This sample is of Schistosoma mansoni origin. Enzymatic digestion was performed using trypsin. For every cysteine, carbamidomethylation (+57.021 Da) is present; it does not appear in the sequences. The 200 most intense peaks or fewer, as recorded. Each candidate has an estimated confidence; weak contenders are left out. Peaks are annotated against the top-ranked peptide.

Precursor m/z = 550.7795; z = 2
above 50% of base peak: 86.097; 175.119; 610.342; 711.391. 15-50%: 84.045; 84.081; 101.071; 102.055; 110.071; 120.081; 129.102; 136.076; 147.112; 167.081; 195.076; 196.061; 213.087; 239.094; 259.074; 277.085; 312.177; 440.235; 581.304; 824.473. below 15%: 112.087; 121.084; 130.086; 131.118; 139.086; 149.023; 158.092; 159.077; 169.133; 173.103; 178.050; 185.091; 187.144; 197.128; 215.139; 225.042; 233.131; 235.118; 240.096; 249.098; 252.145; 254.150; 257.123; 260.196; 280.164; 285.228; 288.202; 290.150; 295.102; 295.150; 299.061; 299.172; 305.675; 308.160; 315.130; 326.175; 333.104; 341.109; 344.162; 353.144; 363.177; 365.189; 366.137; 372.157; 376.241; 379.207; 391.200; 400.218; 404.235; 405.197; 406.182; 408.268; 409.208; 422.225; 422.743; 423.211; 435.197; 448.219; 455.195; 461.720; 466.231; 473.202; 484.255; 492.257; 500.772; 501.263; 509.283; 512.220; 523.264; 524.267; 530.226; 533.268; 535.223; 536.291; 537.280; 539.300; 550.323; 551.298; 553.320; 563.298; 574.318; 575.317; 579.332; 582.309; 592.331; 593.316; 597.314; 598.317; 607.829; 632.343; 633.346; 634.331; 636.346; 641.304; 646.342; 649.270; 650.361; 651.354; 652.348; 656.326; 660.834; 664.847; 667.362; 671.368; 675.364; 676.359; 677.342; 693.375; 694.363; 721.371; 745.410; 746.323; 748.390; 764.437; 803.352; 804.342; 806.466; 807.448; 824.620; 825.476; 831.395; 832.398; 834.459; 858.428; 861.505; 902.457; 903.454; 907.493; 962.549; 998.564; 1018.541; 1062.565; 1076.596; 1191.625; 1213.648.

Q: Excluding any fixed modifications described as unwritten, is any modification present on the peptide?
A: Yes, the peptide carries oxidation on M2.

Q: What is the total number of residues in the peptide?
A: Length: 9 residues.

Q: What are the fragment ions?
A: 86.097 -> Imm-L/I, 711.391 -> y6, 610.342 -> y5, 175.119 -> y1, 259.074 -> b2-H2O, 824.473 -> y7, 110.071 -> Imm-H, 213.087 -> b2-CH4SO, 277.085 -> b2, 101.071 -> Imm-Q, 440.235 -> y3, 312.177 -> y2, 102.055 -> a1, 84.045 -> Imm-E-H2O, 693.375 -> y6-H2O, 553.320 -> y4, 295.150 -> y2-NH3, 158.092 -> y1-NH3, 215.139 -> internal LT, 694.363 -> y6-NH3, 112.087 -> Imm-R-NH3, 807.448 -> y7-NH3, 593.316 -> y5-NH3, 197.128 -> internal LT-H2O, 187.144 -> internal LT-CO, 372.157 -> b3-H2O, 159.077 -> internal TG, 423.211 -> y3-NH3, 305.675 -> y5++, 473.202 -> b4-H2O, 806.466 -> y7-H2O, 299.172 -> internal GLQ, 422.225 -> y3-H2O, 400.218 -> internal TGLQ, 530.226 -> b5-H2O, 379.207 -> internal LQH, 536.291 -> y4-NH3, 825.476 -> y7 M+1

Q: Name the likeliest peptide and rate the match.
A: EM(ox)LTGLQHR - high, 99%

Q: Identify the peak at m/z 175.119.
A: For m/z 175.119, the assignment is y1: the last residue (R), charge 1+.

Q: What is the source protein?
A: Major egg antigen (A0A5K4F2D7), residues 29 to 37.